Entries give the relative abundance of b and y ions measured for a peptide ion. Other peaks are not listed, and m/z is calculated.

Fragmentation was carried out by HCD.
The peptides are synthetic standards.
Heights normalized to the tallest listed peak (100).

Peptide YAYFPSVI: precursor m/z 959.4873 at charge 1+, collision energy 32
[132.102,4] y(1)
[231.170,36] y(2)
[235.108,100] b(2)
[318.202,10] y(3)
[398.171,71] b(3)
[415.255,96] y(4)
[545.239,4] b(4)
[562.324,17] y(5)

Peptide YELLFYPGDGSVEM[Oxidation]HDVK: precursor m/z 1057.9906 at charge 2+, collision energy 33
[147.113,4] y(1)
[293.113,100] b(2)
[406.197,80] b(3)
[498.267,8] y(4)
[519.281,18] b(4)
[643.788,19] y(12) 2+
[725.319,8] y(13) 2+
[774.345,6] y(6)
[829.413,6] b(6)
[873.413,5] y(7)
[1017.467,25] y(9)
[1189.515,13] y(11)
[1286.568,77] y(12)
[1449.631,6] y(13)

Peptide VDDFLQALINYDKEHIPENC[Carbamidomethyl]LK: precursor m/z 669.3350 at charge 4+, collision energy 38
[147.113,8] y(1)
[215.103,20] b(2)
[260.197,5] y(2)
[330.130,25] b(3)
[380.687,9] y(6) 2+
[420.228,8] y(3)
[477.198,5] b(4)
[505.758,2] y(8) 2+
[534.270,14] y(4)
[590.282,3] b(5)
[629.321,1] y(15) 3+
[634.327,4] y(10) 2+
[663.313,5] y(5)
[691.840,2] y(11) 2+
[718.341,4] b(6)
[760.366,100] y(6)
[773.372,5] y(12) 2+
[789.378,3] b(7)
[830.393,12] y(13) 2+
[873.450,13] y(7)
[886.935,9] y(14) 2+
[943.477,5] y(15) 2+
[978.996,8] y(16) 2+
[1010.509,7] y(8)
[1043.025,2] y(17) 2+
[1099.567,1] y(18) 2+
[1139.551,4] y(9)
[1267.646,2] y(10)
[1382.673,2] y(11)
[1659.780,2] y(13)

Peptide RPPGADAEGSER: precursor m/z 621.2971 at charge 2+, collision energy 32
[175.119,100] y(1)
[254.161,30] b(2)
[448.215,54] y(4)
[494.720,25] y(10) 2+
[543.247,95] y(11) 2+
[594.299,95] b(6)
[648.295,99] y(6)
[794.379,52] b(8)
[938.433,14] b(10)
[988.433,50] y(10)
[1067.475,63] b(11)
[1085.486,98] y(11)

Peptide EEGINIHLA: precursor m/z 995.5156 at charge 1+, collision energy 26
[340.198,73] y(3)
[453.282,17] y(4)
[543.241,17] b(5)
[567.325,21] y(5)
[656.325,18] b(6)
[737.430,12] y(7)
[793.384,100] b(7)
[906.468,87] b(8)

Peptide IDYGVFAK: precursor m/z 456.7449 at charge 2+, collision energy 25
[147.113,3] y(1)
[218.150,6] y(2)
[229.118,44] b(2)
[342.689,5] y(6) 2+
[365.218,15] y(3)
[392.182,1] b(3)
[449.203,1] b(4)
[464.287,4] y(4)
[521.308,27] y(5)
[548.271,1] b(5)
[684.372,100] y(6)
[695.340,1] b(6)
[766.377,1] b(7)
[799.398,98] y(7)

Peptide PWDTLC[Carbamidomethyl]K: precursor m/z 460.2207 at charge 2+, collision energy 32
[147.113,65] y(1)
[284.139,29] b(2)
[307.143,73] y(2)
[399.166,18] b(3)
[420.228,21] y(3)
[500.214,11] b(4)
[521.275,37] y(4)
[636.302,72] y(5)
[822.381,100] y(6)

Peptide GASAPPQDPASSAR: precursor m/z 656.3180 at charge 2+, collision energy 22
[129.066,1] b(2)
[175.119,1] y(1)
[216.098,2] b(3)
[246.156,1] y(2)
[287.135,7] b(4)
[333.188,1] y(3)
[384.188,3] b(5)
[420.220,1] y(4)
[464.728,1] y(9) 2+
[481.241,1] b(6)
[491.257,1] y(5)
[513.254,100] y(10) 2+
[548.773,7] y(11) 2+
[588.310,4] y(6)
[592.289,3] y(12) 2+
[609.299,1] b(7)
[703.337,1] y(7)
[724.326,2] b(8)
[831.396,1] y(8)
[892.416,1] b(10)
[928.448,8] y(9)
[979.448,1] b(11)
[1025.501,29] y(10)
[1066.480,1] b(12)
[1096.538,1] y(11)
[1137.517,1] b(13)

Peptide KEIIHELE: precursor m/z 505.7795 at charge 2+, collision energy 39
[148.060,81] y(1)
[258.145,23] b(2)
[261.145,48] y(2)
[311.190,100] b(5) 2+
[371.229,25] b(3)
[375.711,50] b(6) 2+
[390.187,5] y(3)
[432.253,6] b(7) 2+
[484.313,59] b(4)
[527.246,68] y(4)
[621.372,71] b(5)
[640.330,11] y(5)
[750.414,24] b(6)
[753.414,8] y(6)
[882.457,10] y(7)

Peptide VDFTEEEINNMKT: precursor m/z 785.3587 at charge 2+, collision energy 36
[215.103,100] b(2)
[248.160,60] y(2)
[362.171,22] b(3)
[379.201,15] y(3)
[425.210,3] y(7) 2+
[463.219,11] b(4)
[493.244,20] y(4)
[554.253,2] y(9) 2+
[592.261,4] b(5)
[607.287,50] y(5)
[720.371,25] y(6)
[849.413,19] y(7)
[978.456,24] y(8)
[1107.499,17] y(9)
[1191.516,5] b(10)
[1208.546,14] y(10)